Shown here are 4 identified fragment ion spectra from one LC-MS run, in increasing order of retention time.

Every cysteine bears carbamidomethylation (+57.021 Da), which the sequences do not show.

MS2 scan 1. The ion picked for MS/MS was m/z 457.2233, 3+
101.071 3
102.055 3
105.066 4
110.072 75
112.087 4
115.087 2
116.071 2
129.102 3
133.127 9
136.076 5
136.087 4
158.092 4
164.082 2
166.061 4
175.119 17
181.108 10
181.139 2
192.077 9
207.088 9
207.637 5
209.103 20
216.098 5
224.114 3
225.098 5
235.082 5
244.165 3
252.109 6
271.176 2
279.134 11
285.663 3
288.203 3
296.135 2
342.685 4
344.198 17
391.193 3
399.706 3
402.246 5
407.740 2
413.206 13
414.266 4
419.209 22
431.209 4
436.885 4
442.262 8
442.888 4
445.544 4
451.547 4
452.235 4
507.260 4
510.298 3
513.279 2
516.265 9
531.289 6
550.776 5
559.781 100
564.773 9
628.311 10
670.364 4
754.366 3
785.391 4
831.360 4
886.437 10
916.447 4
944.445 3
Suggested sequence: [Carbamyl]-AHSQTDRENLR 0.99
Calculated mass: 1368.6494 Da
Error: -1.0 ppm
Peak annotations: 559.781 y9²⁺; 110.072 imm. H; 419.209 y10³⁺; 175.119 y1; 344.198 y5²⁺; 628.311 y10²⁺; 886.437 y7-NH3; 516.265 y8²⁺; 531.289 y4; 252.109 b2; 402.246 y3; 225.098 b4-H2O²⁺; 550.776 y9-H2O²⁺; 216.098 int(SQ); 452.235 y7²⁺; 670.364 y5-NH3; 507.260 y8-H2O²⁺; 112.087 imm. R-NH3; 451.547 parent-NH3³⁺; 785.391 y6-NH3; 158.092 y1-NH3; 288.203 y2; 101.071 imm. Q; 224.114 a2; 102.055 imm. E; 513.279 y4-H2O; 271.176 y2-NH3

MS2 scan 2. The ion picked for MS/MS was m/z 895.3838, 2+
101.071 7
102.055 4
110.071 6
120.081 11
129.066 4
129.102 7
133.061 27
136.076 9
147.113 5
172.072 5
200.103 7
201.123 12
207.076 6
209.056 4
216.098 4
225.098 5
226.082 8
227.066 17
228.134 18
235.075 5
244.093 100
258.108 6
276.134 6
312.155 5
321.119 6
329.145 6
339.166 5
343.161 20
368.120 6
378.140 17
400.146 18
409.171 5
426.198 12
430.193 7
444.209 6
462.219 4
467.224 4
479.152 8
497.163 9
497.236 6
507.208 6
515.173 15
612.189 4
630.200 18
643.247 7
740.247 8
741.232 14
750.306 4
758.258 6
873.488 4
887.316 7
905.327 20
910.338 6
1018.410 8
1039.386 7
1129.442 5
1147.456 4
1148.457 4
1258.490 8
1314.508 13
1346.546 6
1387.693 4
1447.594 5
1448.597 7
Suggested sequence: DQVTAQEIFQDN[Deamidated]HED 0.99
Calculated mass: 1788.7439 Da
Error: +5.1 ppm
Peak annotations: 244.093 b2; 343.161 b3; 905.327 y7; 400.146 y3; 228.134 int(QV); 630.200 y5; 227.066 b2-NH3; 515.173 y4; 741.232 y6-NH3; 426.198 b4-H2O; 201.123 int(VT); 120.081 imm. F; 497.163 y4-H2O; 740.247 y6-H2O; 1258.490 y10-NH3; 1018.410 y8; 226.082 b2-H2O; 101.071 imm. Q; 200.103 int(AQ); 430.193 int(TAQE); 887.316 y7-H2O; 1448.597 y12 13C; 368.120 int(DN[Deamidated]H); 276.134 int(FQ); 110.071 imm. H; 1346.546 y11; 444.209 b4; 758.258 y6; 497.236 b5-H2O; 329.145 int(AQE); 258.108 int(QE); 1129.442 y9-H2O; 1447.594 y12; 1148.457 y9 13C; 612.189 y5-H2O; 216.098 a2; 102.055 imm. E; 1147.456 y9

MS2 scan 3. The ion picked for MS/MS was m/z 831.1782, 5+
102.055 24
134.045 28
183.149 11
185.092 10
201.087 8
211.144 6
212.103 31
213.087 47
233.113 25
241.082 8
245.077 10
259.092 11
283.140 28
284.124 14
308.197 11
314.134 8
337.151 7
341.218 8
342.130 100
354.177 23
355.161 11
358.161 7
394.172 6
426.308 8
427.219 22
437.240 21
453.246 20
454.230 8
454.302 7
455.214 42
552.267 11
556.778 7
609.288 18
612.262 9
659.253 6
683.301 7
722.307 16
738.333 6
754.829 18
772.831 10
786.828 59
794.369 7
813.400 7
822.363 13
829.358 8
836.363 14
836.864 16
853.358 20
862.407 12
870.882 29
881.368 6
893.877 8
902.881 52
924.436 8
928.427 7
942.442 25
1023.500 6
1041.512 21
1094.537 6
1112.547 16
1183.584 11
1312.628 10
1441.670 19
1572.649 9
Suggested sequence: LGLGIDEDEVAAEEPNAAVPDEIPPLEGDEDASRM[Oxidation]EEVD 0.90
Calculated mass: 4150.8536 Da
Error: +0.2 ppm
Peak annotations: 342.130 int(PDE); 902.881 y16²⁺; 455.214 int(PDEI); 870.882 y16-CH4SO²⁺; 134.045 y1; 283.140 int(PNA); 233.113 y2; 942.442 b9; 102.055 imm. E; 354.177 int(PNAA); 437.240 int(EIPP); 1041.512 b10; 453.246 int(PNAAV); 1441.670 b14; 609.288 int(PPLEGD); 1112.547 b11; 1183.584 b12; 308.197 int(IPP); 552.267 int(PDEIP); 1312.628 b13; 341.218 b4; 426.308 a5; 893.877 y16-H2O²⁺; 924.436 b9-H2O; 358.161 int(IDE); 454.302 b5; 813.400 b8; 1023.500 b10-H2O; 881.368 y7; 1094.537 b11-H2O

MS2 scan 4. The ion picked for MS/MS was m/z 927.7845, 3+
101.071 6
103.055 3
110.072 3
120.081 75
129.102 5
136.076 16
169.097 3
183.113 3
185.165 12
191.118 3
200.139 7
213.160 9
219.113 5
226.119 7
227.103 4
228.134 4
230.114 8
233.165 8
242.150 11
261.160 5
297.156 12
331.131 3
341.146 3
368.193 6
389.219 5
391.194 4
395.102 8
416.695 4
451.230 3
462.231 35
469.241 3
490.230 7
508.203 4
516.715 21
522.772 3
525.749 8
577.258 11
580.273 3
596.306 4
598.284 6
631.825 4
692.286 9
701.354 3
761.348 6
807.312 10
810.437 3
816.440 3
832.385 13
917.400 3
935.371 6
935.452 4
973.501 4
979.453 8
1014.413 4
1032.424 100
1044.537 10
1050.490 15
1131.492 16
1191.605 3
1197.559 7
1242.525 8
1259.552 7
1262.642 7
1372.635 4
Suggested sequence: VLPAQATEYAFAFIQVPQDDDARTD 0.99
Calculated mass: 2780.3293 Da
Error: +0.8 ppm
Peak annotations: 1032.424 y9; 120.081 imm. F; 462.231 y4; 516.715 y9²⁺; 136.076 imm. Y; 1131.492 y10; 297.156 int(PAQ); 185.165 a2; 577.258 y5; 242.150 int(IQ); 1044.537 b10; 807.312 y7; 692.286 y6; 213.160 b2; 233.165 int(FI-CO); 1242.525 y11-NH3; 226.119 int(PQ); 1262.642 b12; 1259.552 y11; 200.139 int(QV-CO); 101.071 imm. Q; 935.371 y8; 598.284 int(PAQATE); 368.193 int(PAQA); 389.219 int(FIQ); 219.113 int(AF); 261.160 int(FI); 1014.413 y9-H2O; 391.194 y3; 228.134 int(QV); 1372.635 y12; 973.501 b9; 508.203 y9-NH3²⁺; 1191.605 b11; 169.097 int(PA); 469.241 int(PAQAT); 191.118 int(AF-CO); 810.437 b8; 341.146 int(PQD)

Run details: The origin of the sample is Homo sapiens. SILAC-labelled resting and IL-2-stimulated (5 min) T lymphocytes were mixed, nuclei isolated, proteins digested, phosphopeptides enriched with TiO2 beads and fractionated; LC-MS/MS on a Q Exactive. Sample details: material: T lymphocyte nuclei; silac mix: resting vs IL-2 stimulated 5 min. Fragmented using HCD.